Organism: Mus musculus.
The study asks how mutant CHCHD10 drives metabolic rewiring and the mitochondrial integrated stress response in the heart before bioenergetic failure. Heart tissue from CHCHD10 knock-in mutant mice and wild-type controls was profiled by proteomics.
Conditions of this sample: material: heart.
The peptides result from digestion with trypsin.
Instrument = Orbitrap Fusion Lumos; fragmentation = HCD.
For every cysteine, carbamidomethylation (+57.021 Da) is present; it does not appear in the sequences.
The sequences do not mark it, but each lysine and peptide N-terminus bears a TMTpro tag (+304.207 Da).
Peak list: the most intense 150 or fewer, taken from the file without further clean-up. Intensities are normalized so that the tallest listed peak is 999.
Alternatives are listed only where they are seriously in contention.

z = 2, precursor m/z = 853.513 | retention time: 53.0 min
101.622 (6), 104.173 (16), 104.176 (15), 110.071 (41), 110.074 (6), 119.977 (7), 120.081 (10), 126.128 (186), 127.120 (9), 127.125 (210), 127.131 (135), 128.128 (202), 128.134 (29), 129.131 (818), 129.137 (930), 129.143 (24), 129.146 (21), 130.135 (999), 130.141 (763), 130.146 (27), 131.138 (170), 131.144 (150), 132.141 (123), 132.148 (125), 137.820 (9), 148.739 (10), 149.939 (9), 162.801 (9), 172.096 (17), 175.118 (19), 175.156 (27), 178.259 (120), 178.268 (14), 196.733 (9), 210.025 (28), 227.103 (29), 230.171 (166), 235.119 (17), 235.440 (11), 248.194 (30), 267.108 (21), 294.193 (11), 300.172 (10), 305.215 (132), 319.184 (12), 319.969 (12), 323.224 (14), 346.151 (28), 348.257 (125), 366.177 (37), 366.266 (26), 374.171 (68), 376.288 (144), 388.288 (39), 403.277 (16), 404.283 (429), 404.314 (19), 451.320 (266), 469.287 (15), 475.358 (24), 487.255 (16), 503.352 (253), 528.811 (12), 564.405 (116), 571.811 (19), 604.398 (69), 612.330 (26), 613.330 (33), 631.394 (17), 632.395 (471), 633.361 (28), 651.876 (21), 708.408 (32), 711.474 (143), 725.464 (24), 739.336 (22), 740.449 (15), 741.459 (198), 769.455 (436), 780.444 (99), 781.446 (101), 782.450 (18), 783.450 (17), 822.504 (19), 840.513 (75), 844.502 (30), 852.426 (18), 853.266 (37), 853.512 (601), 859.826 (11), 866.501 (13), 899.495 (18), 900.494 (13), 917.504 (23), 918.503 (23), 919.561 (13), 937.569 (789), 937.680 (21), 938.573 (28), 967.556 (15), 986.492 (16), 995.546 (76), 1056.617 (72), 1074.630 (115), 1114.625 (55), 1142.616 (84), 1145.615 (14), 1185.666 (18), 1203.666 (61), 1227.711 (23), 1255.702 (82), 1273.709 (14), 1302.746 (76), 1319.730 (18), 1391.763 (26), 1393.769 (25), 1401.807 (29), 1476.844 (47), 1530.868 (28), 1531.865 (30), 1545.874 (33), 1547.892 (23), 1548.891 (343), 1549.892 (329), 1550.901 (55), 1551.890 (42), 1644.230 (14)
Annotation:
ion	m/z
H immonium	110.07
F immonium	120.08
tag reporter	126.13
tag reporter	127.12
tag reporter	127.13
tag reporter	127.13
tag reporter	128.13
tag reporter	128.13
tag reporter	129.13
tag reporter	129.14
tag reporter	129.14
tag reporter	130.14
tag reporter	130.14
tag reporter	130.15
tag reporter	131.14
tag reporter	131.14
tag reporter	132.14
tag reporter	132.15
int(PE)	227.10
int(HP)	235.12
int(EH)	267.11
whole tag	305.22
int(VEH)	366.18
int(PEF)	374.17
a1	376.29
b1	404.28
y1	451.32
y5 2+	469.29
a2	475.36
int(PEFL)	487.26
b2	503.35
y6-H2O 2+	528.81
y2	564.41
b7 2+	571.81
a3	604.40
b3	632.40
y8 2+	651.88
y3	711.47
a4	741.46
b4	769.46
y4-H2O	822.50
y4	840.51
precursor-H2O 2+	844.50
precursor 2+	853.51
b5	866.50
y5-H2O	919.56
y5	937.57
y5 M+1	938.57
a6	967.56
b6	995.55
y6-H2O	1056.62
y6	1074.63
a7	1114.63
b7	1142.62
y7-H2O	1185.67
y7	1203.67
a8	1227.71
b8	1255.70
y8	1302.75
ID: VVEHPEFLK - 99%
Theoretical neutral mass: 1705.0060 Da
Explained intensity: 80%
Cleavages seen: 8 of 8
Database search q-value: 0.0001
Residues the ladder does not order: none